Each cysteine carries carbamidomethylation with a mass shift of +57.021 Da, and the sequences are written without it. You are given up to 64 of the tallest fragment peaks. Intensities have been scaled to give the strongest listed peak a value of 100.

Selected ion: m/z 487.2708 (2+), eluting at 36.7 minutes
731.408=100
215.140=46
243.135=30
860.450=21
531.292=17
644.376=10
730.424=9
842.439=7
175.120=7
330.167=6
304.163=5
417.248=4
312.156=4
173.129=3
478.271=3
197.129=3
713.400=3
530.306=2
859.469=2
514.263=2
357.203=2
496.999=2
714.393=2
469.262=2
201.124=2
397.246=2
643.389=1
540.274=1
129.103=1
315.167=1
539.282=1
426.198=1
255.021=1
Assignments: {"y1": 175.120, "y2": 304.163, "y3": 417.248, "y4": 531.292, "y5": 644.376, "y6": 731.408, "y7": 860.450, "b2": 243.135, "b3": 330.167, "y4-NH3": 514.263, "y6-H2O": 713.400, "y6-H2O(2+)": 357.203, "y7-H2O": 842.439, "b3-H2O": 312.156, "b5-H2O": 539.282, "b5-NH3": 540.274, "a2": 215.140, "int SL-CO": 173.129, "int SL": 201.124, "int SLN": 315.167}
Candidates, best first:
1. LESLNIQ(deam)R (99%)
Mods: deamidation on Q7 | Calculated monoisotopic mass: 972.5240 Da | Precursor mass error: +3.1 ppm | Intensity explained: 90% | Species: Homo sapiens | Neutral mass: 972.527 Da | Order taken from the database: none

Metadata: Material from Homo sapiens was analysed. Digestion of the proteins employed trypsin. MS/MS fragmentation: HCD.